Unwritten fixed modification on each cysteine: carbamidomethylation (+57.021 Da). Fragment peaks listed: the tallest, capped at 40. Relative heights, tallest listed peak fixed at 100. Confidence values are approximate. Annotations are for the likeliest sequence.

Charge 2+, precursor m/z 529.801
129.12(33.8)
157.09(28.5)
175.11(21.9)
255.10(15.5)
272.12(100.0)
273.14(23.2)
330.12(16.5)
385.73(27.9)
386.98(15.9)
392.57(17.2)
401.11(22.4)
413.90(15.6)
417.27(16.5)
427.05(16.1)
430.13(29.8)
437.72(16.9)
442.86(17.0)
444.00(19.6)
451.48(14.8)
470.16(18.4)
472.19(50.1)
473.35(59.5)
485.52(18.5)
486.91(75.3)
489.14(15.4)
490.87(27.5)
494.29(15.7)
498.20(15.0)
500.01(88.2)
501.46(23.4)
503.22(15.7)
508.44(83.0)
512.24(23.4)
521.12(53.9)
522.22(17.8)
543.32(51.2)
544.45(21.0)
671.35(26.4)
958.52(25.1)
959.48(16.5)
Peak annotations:
- y_1, 175.11
- y_4, 430.13
- y_7(2+), 401.11
- b_3, 386.98
- b_4, 500.01
- y_1-18, 157.09
- a_1, 129.12
- b_8(2+) or y_8-18(2+), 442.86
- precursor-18(2+), 521.12
Hits:
1. RTELEALAR (good)
PTMs: none; Molecular formula: C44H79N15O15; Theoretical neutral mass: 1057.5880 Da; Explained intensity: 26%; Bonds covered: 5 of 8; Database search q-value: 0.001; Species: Methylorubrum extorquens

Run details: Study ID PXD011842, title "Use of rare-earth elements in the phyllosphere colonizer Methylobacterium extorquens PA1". In terms of species, the sample is from Methylorubrum extorquens PA1. The sample: strain: PA1; material: bacterial cells. Proteolysis was carried out with trypsin. Fragmentation was carried out by HCD, with Orbitrap Fusion as the instrument. Fragment m/z values are accurate only to about 0.5.